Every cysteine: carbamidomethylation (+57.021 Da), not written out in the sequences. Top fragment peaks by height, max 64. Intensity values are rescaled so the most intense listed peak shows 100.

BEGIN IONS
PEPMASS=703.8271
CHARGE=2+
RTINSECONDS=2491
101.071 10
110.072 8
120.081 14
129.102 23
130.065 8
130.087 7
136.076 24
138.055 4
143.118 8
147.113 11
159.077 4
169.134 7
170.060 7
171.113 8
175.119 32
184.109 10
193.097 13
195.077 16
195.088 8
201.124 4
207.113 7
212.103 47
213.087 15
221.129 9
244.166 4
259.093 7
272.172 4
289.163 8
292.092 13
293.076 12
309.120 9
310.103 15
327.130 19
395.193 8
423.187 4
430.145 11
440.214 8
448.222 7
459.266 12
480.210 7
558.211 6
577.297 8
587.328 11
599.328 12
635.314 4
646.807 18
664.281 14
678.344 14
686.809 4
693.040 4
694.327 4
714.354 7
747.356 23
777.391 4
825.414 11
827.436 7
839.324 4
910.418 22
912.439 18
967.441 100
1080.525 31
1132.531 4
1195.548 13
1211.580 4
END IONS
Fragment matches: y8 (967.441), b2 (212.103), y1 (175.119), y9 (1080.525), imm Y (136.076), y6 (747.356), y7 (910.418), b3 (327.130), y11²⁺ (646.807), b2-NH3 (195.077), int(PD) (213.087), b3-NH3 (310.103), y10 (1195.548), y4 (459.266), y5 (587.328), a2 (184.109), imm Q (101.071), b3-H2O (309.120), y2 (289.163), b4 (440.214), int(IG) (171.113), int(IG-CO) (143.118), b5-NH3 (480.210), b4-NH3 (423.187)
Candidates, best first:
#1 NPDIGYCQGLNR | almost certain
Modified residues: only the fixed ones
Molecular formula: C58H91N19O20S
Calculated monoisotopic mass: 1405.6408 Da
Precursor error: -0.9 ppm
Cleavages seen: 10 of 11
From protein: TBC1 domain family member 2B (TBC1D2B, Q9UPU7)
Protein's organism: Homo sapiens
Neutral mass: 1405.640 Da

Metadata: The origin of the sample is Homo sapiens. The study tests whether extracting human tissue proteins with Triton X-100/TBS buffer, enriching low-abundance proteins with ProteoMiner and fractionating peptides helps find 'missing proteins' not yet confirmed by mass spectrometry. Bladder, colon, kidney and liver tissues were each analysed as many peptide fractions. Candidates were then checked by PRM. Sample conditions: material: bladder tissue; method: LC-MS/MS, Q Exactive HF. Peptides were generated by digestion with trypsin. The experiment used HCD for fragmentation.